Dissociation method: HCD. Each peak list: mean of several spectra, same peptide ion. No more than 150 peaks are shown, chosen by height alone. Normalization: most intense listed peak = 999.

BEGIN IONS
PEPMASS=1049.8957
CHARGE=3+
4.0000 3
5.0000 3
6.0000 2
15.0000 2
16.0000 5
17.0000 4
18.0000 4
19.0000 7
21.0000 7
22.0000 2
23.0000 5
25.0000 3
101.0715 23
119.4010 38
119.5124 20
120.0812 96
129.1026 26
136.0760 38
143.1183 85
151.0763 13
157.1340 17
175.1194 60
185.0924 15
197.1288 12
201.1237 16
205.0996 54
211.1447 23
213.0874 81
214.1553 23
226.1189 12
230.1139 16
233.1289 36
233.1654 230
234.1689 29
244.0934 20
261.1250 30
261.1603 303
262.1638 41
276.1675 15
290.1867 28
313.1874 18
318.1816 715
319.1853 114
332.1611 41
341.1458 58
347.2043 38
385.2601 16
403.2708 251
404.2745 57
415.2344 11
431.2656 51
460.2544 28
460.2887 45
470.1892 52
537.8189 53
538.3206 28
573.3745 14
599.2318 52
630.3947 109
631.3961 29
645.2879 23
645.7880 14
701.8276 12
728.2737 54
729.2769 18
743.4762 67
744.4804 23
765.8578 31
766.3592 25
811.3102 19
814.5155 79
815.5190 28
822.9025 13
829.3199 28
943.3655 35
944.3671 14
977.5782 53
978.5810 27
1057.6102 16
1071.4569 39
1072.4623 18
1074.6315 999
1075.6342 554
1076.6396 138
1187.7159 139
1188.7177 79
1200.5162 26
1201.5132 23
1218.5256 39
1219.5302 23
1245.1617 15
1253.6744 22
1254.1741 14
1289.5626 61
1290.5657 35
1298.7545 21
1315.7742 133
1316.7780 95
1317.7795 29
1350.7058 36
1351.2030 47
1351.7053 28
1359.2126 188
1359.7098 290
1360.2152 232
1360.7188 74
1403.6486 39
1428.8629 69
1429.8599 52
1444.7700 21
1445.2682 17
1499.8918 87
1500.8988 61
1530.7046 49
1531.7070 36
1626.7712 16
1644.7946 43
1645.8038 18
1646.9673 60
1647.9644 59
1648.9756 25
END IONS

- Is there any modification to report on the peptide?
  None to report.

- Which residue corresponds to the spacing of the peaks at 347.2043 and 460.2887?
  A gap of 113.0844 fits leucine or isoleucine (L/I), residue mass 113.0841.

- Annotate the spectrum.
    175.12 y1
  276.17 y2
  347.20 y3
  460.29 y4
  573.37 y5
  630.39 y6
  743.48 y7
  814.52 y8
  977.58 y9
  1074.63 y10
  537.82 y10²⁺
  1187.72 y11
  1315.77 y12
  1428.86 y13
  1499.89 y14
  1646.97 y15
  1359.21 y24²⁺
  261.16 b2
  318.18 b3
  431.27 b4
  1057.61 y10-NH3
  1298.75 y12-NH3
  1350.71 y24-NH3²⁺
  233.17 a2
  290.19 a3
  403.27 a4
  185.09 PD-CO internal
  205.10 FG internal
  211.14 IP internal
  213.09 PD internal
  233.13 PY-CO internal
  244.09 DQ internal
  261.13 PY internal
  313.19 AIQ internal
  332.16 PYA internal
  341.15 PDQ internal
  415.23 FGIP internal
  460.25 FAIQ internal
  470.19 PDQE internal
  599.23 PDQEE internal
  728.27 PDQEEE internal
  101.07 Imm-Q
  120.08 Imm-F
  136.08 Imm-Y
  234.17 a2 isotope
  262.16 b2 isotope
  319.19 b3 isotope
  404.27 a4 isotope
  538.32 y10²⁺ isotope
  631.40 y6 isotope
  729.28 PDQEEE internal isotope
  744.48 y7 isotope
  815.52 y8 isotope
  978.58 y9 isotope
  1075.63 y10 isotope
  1076.64 y10 2nd isotope
  1188.72 y11 isotope
  1316.78 y12 isotope
  1317.78 y12 2nd isotope
  1351.20 y24-NH3²⁺ isotope
  1351.71 y24-NH3²⁺ 2nd isotope
  1359.71 y24²⁺ isotope
  1360.22 y24²⁺ 2nd isotope
  1360.72 y24²⁺ 3rd isotope
  1429.86 y13 isotope
  1500.90 y14 isotope
  1647.96 y15 isotope
  1648.98 y15 2nd isotope

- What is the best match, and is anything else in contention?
  LFGIPDQEEETNKFAIQIPYALGIIATR (0.99)

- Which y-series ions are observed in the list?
  y1, y2, y3, y4, y5, y6, y7, y8, y9, y10, y11, y12, y13, y14, y15 and y24.